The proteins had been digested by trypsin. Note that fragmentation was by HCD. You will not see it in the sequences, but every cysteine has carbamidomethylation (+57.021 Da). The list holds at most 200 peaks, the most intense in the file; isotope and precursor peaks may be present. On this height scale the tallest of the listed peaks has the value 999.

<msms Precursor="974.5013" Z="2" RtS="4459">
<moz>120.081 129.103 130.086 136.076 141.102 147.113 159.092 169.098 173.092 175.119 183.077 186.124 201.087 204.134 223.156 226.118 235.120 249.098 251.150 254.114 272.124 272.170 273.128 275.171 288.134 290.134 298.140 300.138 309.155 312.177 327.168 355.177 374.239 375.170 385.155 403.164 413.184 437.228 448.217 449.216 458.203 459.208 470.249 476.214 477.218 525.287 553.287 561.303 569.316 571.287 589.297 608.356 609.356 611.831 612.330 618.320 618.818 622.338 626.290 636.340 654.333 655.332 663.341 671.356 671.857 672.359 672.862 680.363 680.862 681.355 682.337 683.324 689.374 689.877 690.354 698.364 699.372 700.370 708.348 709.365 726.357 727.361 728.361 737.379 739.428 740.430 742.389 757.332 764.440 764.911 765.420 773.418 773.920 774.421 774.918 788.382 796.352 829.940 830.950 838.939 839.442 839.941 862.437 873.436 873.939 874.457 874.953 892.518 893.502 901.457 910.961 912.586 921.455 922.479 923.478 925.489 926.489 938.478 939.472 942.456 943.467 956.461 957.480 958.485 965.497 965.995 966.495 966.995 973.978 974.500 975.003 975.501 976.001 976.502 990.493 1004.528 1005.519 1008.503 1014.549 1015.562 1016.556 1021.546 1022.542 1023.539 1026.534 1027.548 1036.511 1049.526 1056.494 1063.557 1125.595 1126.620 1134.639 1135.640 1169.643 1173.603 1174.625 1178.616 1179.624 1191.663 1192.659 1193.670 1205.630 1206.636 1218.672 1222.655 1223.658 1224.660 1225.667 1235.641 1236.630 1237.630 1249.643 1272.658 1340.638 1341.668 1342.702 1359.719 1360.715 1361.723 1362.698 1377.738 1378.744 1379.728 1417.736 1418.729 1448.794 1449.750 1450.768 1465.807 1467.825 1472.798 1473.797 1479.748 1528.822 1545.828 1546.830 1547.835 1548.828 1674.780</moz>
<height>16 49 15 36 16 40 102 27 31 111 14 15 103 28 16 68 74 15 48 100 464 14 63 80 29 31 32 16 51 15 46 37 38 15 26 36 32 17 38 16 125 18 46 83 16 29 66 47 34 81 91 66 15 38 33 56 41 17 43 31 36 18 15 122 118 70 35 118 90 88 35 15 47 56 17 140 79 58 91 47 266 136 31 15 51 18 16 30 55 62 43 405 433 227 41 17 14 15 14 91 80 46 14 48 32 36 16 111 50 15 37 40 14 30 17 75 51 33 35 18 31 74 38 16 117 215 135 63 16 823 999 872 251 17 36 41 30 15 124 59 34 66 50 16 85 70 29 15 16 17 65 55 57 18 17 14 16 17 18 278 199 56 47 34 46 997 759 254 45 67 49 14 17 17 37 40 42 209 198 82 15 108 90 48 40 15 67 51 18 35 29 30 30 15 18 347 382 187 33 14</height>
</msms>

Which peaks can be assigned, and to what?
y1-H2O: 129.103
y1-NH3: 130.086
y1: 147.113
immonium W: 159.092
a2: 173.092
b2-H2O: 183.077
y2-H2O: 186.124
b2: 201.087
y2: 204.134
b3-H2O: 254.114
b3: 272.124
b3 isotope: 273.128
y3: 275.171
internal-AMP: 300.138
internal-PAW: 355.177
y4: 374.239
a4: 375.170
b4-H2O: 385.155
b4: 403.164
y6: 608.356
y6 isotope: 609.356
y12-H2O++: 680.363
y12-H2O++ isotope: 680.862
y12++: 689.374
y12++ isotope: 689.877
b7: 757.332
y14-NH3++: 764.911
y14++: 773.418
y14++ isotope: 773.920
y14++ 2nd isotope: 774.421
y14++ 3rd isotope: 774.918
b8-H2O: 796.352
y15-H2O++: 829.940
y15++: 838.939
y15++ isotope: 839.442
y15++ 2nd isotope: 839.941
y16++: 874.457
y16++ isotope: 874.953
y8: 892.518
p-H2O++: 965.497
p-H2O++ isotope: 965.995
p-H2O++ 2nd isotope: 966.495
p-H2O++ 3rd isotope: 966.995
p++: 974.500
p++ isotope: 975.003
p++ 2nd isotope: 975.501
p++ 3rd isotope: 976.001
y9-NH3: 1004.528
y9: 1021.546
y9 isotope: 1022.542
y9 2nd isotope: 1023.539
y10: 1134.639
y10 isotope: 1135.640
y11-NH3: 1174.625
y11: 1191.663
y11 isotope: 1192.659
y11 2nd isotope: 1193.670
b12: 1340.638
y12-H2O: 1359.719
y12-H2O isotope: 1360.715
y12-H2O 2nd isotope: 1361.723
y12: 1377.738
y12 isotope: 1378.744
y14: 1545.828
y14 isotope: 1546.830
y14 2nd isotope: 1547.835
y14 3rd isotope: 1548.828

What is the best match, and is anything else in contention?
EAAMPAWGLEQRPHVAGK
Probability correct: 0.90
Further peaks fit a co-eluting peptide: STTWLHPVTGEAVVTGHR (2+), giving y1 175.119, b3 290.134, y2 312.177, y4 470.249, b4 476.214, y5 569.316, b5 589.297, b6 726.357, b8 922.479, y9 925.489, y10 1026.534, y11 1125.595, y12 1222.655, y14 1472.798